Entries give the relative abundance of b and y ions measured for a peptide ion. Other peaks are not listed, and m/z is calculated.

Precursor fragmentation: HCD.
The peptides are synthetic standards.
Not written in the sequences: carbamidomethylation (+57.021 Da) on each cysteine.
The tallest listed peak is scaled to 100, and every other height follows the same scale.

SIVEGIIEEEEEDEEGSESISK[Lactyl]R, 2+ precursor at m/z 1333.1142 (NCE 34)
pic 175.12 / 55 <y1>, pic 201.12 / 59 <b2>, pic 300.19 / 33 <b3>, pic 462.27 / 99 <y3>, pic 486.26 / 79 <b5>, pic 599.34 / 54 <b6>, pic 662.38 / 71 <y5>, pic 878.46 / 22 <y7>,
pic 935.48 / 100 <y8>, pic 1064.52 / 40 <y9>, pic 1193.56 / 57 <y10>, pic 1308.59 / 55 <y11>, pic 1437.63 / 42 <y12>, pic 1566.68 / 46 <y13>, pic 1695.72 / 41 <y14>, pic 1824.76 / 42 <y15>,
pic 1874.80 / 18 <b17>, pic 1953.80 / 27 <y16>

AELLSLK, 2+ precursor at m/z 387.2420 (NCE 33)
pic 147.11 / 64 <y1>, pic 201.09 / 52 <b2>, pic 260.20 / 97 <y2>, pic 287.20 / 3 <y5++>, pic 460.31 / 100 <y4>, pic 573.40 / 92 <y5>, pic 702.44 / 23 <y6>

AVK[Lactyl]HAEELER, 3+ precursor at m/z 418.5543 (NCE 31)
pic 171.11 / 3 <b2>, pic 175.12 / 100 <y1>, pic 254.65 / 2 <b4++>, pic 290.17 / 9 <b5++>, pic 304.16 / 25 <y2>, pic 354.69 / 2 <b6++>, pic 371.23 / 1 <b3>, pic 417.25 / 3 <y3>,
pic 442.22 / 4 <y7++>, pic 508.29 / 2 <b4>, pic 540.27 / 2 <b9++>, pic 542.28 / 15 <y8++>, pic 546.29 / 3 <y4>, pic 579.32 / 1 <b5>, pic 591.81 / 4 <y9++>, pic 675.33 / 2 <y5>,
pic 708.37 / 4 <b6>, pic 746.37 / 7 <y6>, pic 883.43 / 5 <y7>

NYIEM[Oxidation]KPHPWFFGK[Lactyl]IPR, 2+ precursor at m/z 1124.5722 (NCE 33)
pic 175.12 / 17 <y1>, pic 272.17 / 18 <y2>, pic 278.11 / 31 <b2>, pic 1219.66 / 76 <y9>, pic 1356.72 / 13 <y10>, pic 1453.77 / 100 <y11>

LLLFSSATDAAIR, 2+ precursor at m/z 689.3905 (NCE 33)
pic 175.12 / 17 <y1>, pic 227.18 / 100 <b2>, pic 288.20 / 6 <y2>, pic 340.26 / 19 <b3>, pic 359.24 / 4 <y3>, pic 430.28 / 29 <y4>, pic 545.30 / 9 <y5>, pic 646.35 / 18 <y6>,
pic 717.39 / 19 <y7>, pic 804.42 / 42 <y8>, pic 891.45 / 100 <y9>, pic 1038.52 / 90 <y10>, pic 1151.61 / 48 <y11>, pic 1264.69 / 3 <y12>

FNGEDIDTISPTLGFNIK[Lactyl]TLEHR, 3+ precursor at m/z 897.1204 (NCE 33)
pic 175.12 / 100 <y1>, pic 262.12 / 65 <b2>, pic 312.18 / 43 <y2>, pic 328.18 / 13 <y5++>, pic 441.22 / 14 <y3>, pic 448.18 / 13 <b4>, pic 563.21 / 20 <b5>, pic 655.35 / 46 <y5>,
pic 799.44 / 69 <y13++>, pic 842.95 / 38 <y14++>, pic 855.47 / 67 <y6>, pic 1082.60 / 17 <y8>, pic 1229.66 / 21 <y9>, pic 1286.69 / 100 <y10>, pic 1399.77 / 23 <y11>, pic 1597.87 / 58 <y13>,
pic 1684.90 / 28 <y14>

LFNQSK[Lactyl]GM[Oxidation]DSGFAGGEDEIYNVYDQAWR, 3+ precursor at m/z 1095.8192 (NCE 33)
pic 175.12 / 57 <y1>, pic 261.16 / 12 <b2>, pic 361.20 / 29 <y2>, pic 375.20 / 8 <b3>, pic 432.24 / 11 <y3>, pic 560.29 / 55 <y4>, pic 590.29 / 7 <b5>, pic 675.32 / 27 <y5>,
pic 790.41 / 14 <b6>, pic 838.38 / 86 <y6>, pic 937.45 / 29 <y7>, pic 1051.50 / 60 <y8>, pic 1214.56 / 100 <y9>, pic 1327.64 / 22 <y10>, pic 1571.71 / 15 <y12>

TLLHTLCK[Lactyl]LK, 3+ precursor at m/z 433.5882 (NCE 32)
pic 147.11 / 85 <y1>, pic 215.14 / 100 <b2>, pic 233.14 / 12 <b4++>, pic 260.20 / 28 <y2>, pic 283.67 / 12 <b5++>, pic 310.68 / 8 <y4++>, pic 328.22 / 1 <b3>, pic 460.31 / 54 <y3>,
pic 465.28 / 16 <b4>, pic 566.33 / 14 <b5>, pic 576.83 / 14 <b9++>, pic 679.41 / 1 <b6>

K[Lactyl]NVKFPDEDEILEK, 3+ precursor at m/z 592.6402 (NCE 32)
pic 147.11 / 63 <y1>, pic 276.16 / 11 <y2>, pic 315.17 / 26 <b2>, pic 389.24 / 10 <y3>, pic 414.23 / 16 <b3>, pic 451.24 / 2 <b7++>, pic 502.32 / 10 <y4>, pic 515.76 / 4 <b8++>,
pic 542.33 / 4 <b4>, pic 544.26 / 19 <y9++>, pic 573.28 / 100 <b9++>, pic 637.80 / 4 <b10++>, pic 681.84 / 9 <y11++>, pic 689.40 / 10 <b5>, pic 731.38 / 2 <y12++>, pic 746.39 / 14 <y6>,
pic 786.45 / 2 <b6>, pic 788.40 / 6 <y13++>, pic 875.44 / 3 <y7>, pic 901.48 / 4 <b7>, pic 990.46 / 5 <y8>, pic 1087.52 / 11 <y9>, pic 1234.58 / 5 <y10>, pic 1362.68 / 2 <y11>

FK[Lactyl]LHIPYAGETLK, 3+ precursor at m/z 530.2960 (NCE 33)
pic 147.11 / 20 <y1>, pic 260.20 / 8 <y2>, pic 299.67 / 16 <b4++>, pic 348.19 / 30 <b2>, pic 356.21 / 4 <b5++>, pic 361.24 / 14 <y3>, pic 404.74 / 5 <b6++>, pic 439.73 / 54 <y8++>,
pic 461.28 / 31 <b3>, pic 486.27 / 2 <b7++>, pic 490.29 / 4 <y4>, pic 547.31 / 27 <y5>, pic 564.81 / 1 <y10++>, pic 598.33 / 100 <b4>, pic 618.35 / 72 <y6>, pic 621.35 / 2 <y11++>,
pic 711.42 / 34 <b5>, pic 721.41 / 7 <y12++>, pic 781.41 / 53 <y7>, pic 878.46 / 92 <y8>, pic 971.53 / 3 <b7>, pic 991.55 / 6 <y9>, pic 1042.57 / 2 <b8>, pic 1099.59 / 2 <b9>